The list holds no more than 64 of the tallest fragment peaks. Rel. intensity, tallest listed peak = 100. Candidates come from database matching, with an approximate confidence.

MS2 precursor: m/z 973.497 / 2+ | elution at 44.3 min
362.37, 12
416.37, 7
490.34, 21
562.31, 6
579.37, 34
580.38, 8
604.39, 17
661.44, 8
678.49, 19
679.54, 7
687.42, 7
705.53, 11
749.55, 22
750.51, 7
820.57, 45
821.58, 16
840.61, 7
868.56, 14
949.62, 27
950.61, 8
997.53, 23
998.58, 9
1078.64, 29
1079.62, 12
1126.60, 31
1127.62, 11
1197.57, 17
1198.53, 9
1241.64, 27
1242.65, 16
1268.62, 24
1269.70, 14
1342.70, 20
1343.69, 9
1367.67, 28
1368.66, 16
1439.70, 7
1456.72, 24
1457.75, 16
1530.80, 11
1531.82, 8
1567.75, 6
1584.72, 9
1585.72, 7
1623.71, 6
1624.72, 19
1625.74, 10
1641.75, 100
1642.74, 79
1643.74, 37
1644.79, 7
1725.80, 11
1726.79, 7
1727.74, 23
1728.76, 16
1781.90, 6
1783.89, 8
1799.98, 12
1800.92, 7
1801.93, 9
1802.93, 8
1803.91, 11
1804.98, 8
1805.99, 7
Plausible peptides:
1) [iTRAQ8plex]-GQNTYEEAAVYIQR | very strong
Bonds covered: 11 of 13
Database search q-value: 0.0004
Order taken from the database: I12-R14
Annotated peaks:
820.57 → y7
579.37 → y4
1126.60 → b7
1078.64 → y9
1367.67 → b10
1241.64 → y10
949.62 → y8
1456.72 → y12
1268.62 → b9
997.53 → b6
749.55 → y6
490.34 → b2
1342.70 → y11
678.49 → y5
604.39 → b3
1197.57 → b8
1457.75 → y12 13C
821.58 → y7 13C
1242.65 → y10 13C
1368.66 → b10 13C
868.56 → b5
1269.70 → b9 13C
362.37 → b1
1079.62 → y9 13C
1127.62 → b7 13C
1530.80 → b11
705.53 → b4
1343.69 → y11 13C
998.58 → b6 13C
1198.53 → b8 13C
1584.72 → y13
1531.82 → b11 13C
950.61 → y8 13C
580.38 → y4 13C
661.44 → y5-NH3
750.51 → y6 13C
840.61 → a5
1585.72 → y13 13C
416.37 → y3
687.42 → b4-H2O
679.54 → y5 13C
1439.70 → y12-NH3
1567.75 → y13-NH3
562.31 → y4-NH3

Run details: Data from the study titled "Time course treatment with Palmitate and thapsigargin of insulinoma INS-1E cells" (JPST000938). Sample source (organism): Rattus rattus. Recorded for this sample: material: INS-1E insulinoma cells; strain: INS-1E. The protein sample was treated with trypsin for digestion. Note that the data were acquired on LTQ Orbitrap Velos with CID fragmentation. Fragments were measured at unit resolution, so match them within 0.5 m/z.